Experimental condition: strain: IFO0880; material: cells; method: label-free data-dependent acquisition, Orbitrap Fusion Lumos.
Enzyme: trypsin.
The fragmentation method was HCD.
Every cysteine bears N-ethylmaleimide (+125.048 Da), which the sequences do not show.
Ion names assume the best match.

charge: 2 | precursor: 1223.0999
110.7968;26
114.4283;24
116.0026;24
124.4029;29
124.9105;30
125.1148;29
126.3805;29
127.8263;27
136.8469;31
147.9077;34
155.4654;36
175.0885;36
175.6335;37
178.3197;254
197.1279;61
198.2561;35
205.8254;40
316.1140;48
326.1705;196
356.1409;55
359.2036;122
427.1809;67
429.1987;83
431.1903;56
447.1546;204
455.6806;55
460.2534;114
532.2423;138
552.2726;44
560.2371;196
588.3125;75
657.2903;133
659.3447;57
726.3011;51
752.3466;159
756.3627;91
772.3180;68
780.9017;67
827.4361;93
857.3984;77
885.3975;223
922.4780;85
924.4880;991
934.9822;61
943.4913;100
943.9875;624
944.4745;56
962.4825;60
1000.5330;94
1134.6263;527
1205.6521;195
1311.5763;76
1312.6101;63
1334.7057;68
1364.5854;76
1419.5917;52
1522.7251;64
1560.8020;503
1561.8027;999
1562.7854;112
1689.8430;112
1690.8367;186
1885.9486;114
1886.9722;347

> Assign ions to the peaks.
359.2036 [y3]; 460.2534 [y4]; 588.3125 [y5]; 659.3447 [y6]; 827.4361 [y8]; 924.4880 [y9]; 1134.6263 [y11]; 1205.6521 [y12]; 1334.7057 [y13]; 1560.8020 [y15]; 780.9017 [y15++]; 1689.8430 [y16]; 1885.9486 [y18]; 943.4913 [y18++]; 447.1546 [b4]; 560.2371 [b5]; 657.2903 [b6]; 756.3627 [b7]; 885.3975 [b8]; 1311.5763 [b12]; 175.0885 [a2]; 532.2423 [a5]; 197.1279 [int(PV)]; 316.1140 [int(AED)]; 326.1705 [int(DLP)]; 427.1809 [int(PEEA)]; 429.1987 [int(AEDL)]; 1690.8367 [y16 isotope]

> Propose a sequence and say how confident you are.
MAEDLPVEPEEAPLPPAAQTPSR, 99%

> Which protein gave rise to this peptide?
FGENESH: predicted gene_6.502 protein (FGENESH: predicted gene_6.502, A0A0K3CDA4, Rhodotorula toruloides), residues 751 to 773 (other genes whose proteins hold it: 1).